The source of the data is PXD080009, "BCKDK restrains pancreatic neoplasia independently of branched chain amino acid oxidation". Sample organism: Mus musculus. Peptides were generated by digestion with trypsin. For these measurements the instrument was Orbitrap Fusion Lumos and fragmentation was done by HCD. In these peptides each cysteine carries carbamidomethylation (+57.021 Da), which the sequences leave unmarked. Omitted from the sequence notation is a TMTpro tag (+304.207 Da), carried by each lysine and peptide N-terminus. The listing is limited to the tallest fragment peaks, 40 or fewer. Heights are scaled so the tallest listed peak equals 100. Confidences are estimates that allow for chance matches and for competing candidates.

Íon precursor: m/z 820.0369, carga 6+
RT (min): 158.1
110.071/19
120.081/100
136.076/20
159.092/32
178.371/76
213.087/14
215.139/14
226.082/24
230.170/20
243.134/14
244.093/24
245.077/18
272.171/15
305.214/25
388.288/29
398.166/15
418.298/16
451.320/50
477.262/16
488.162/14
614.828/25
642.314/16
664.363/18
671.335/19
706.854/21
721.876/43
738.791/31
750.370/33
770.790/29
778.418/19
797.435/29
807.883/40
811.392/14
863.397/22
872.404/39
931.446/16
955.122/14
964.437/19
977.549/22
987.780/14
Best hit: SLEETLHNVDLS(+79.97)S(+79.97)DDELPRDEEALEDSAEEKMEESR, 30%; else SLEETLHNVDLSS(+79.97)DDELPRDEEALEDS(+79.97)AEEKMEESR, 20%; else SLEETLHNVDLS(+79.97)SDDELPRDEEALEDS(+79.97)AEEKMEESR, 15%; else SLEETLHNVDLSS(+79.97)DDELPRDEEALEDSAEEKMEES(+79.97)R, 10%
Peak identities (first sequence):
m/z 671.335: y8^2+
m/z 706.854: y9^2+
m/z 750.370: y10^2+
m/z 807.883: y11^2+
m/z 872.404: y12^2+
m/z 977.549: b6
m/z 614.828: b8^2+
m/z 664.363: b9^2+
m/z 721.876: b10^2+
m/z 778.418: b11^2+
m/z 863.397: y12-H2O^2+
m/z 110.071: imm(H)
m/z 305.214: intact tag